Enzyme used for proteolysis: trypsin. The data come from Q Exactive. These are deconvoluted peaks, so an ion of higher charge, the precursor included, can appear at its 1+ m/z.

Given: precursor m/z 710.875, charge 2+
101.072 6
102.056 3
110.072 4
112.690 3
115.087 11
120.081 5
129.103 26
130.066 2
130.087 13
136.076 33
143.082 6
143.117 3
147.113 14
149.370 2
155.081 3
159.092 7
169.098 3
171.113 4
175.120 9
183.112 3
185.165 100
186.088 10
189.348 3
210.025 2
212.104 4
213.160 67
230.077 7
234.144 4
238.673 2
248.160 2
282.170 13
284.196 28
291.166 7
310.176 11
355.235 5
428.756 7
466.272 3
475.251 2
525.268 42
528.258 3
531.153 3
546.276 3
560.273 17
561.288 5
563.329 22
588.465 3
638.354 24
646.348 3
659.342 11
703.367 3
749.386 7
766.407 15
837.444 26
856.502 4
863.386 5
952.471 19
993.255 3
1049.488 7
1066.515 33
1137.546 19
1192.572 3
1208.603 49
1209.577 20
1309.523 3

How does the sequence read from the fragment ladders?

Converting the precursor at m/z 710.875 (2+) to neutral mass gives 1419.735 Da.

Series: y; read from: C-terminus; start: water plus a proton (19.018):
y1 147.113: +128.095 = K
y2 310.176: +163.063 = Y
y4 525.268: +215.092 = a gap consistent with N + T, or Q + S
y5 638.354: +113.086 = L/I
y6 766.407: +128.053 = Q
y7 837.444: +71.037 = A
y8 952.471: +115.027 = D
y9 1066.515: +114.044 = N
y10 1137.546: +71.031 = A
y11 1208.603: +71.057 = A
How far from the last y ion to MH+? 212.14 = a gap consistent with L/I + V

With a proton (1.007) as the starting point, the b ladder from the N-terminus reads:
b2 213.160: +212.153 = a gap consistent with L/I + V
b3 284.196: +71.036 = A
b4 355.235: +71.039 = A

Reading, N- to C-terminus: <212.153>AANDAQL<215.092>YK (unresolved stretches are given as masses). L = Leu or Ile.

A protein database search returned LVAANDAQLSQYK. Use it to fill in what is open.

212.153 = LV (calculated 212.152)
215.092 = SQ (calculated 215.091)
The peptide's calculated mass is 1419.736 Da.

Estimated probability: 99%
Peak labels:
immonium Q	101.072
int AA-CO	115.087
y1-H2O	129.103
y1-NH3	130.087
immonium Y	136.076
int AA	143.082
int VA-CO	143.117
y1	147.113
int VA	171.113
a2	185.165
int AN	186.088
b2	213.160
int ND	230.077
b3	284.196
y2	310.176
b4	355.235
y4	525.268
y10-H2O 2+	560.273
y5	638.354
y6-NH3	749.386
y6	766.407
y7	837.444
y8	952.471
y9-NH3	1049.488
y9	1066.515
y10	1137.546
y11	1208.603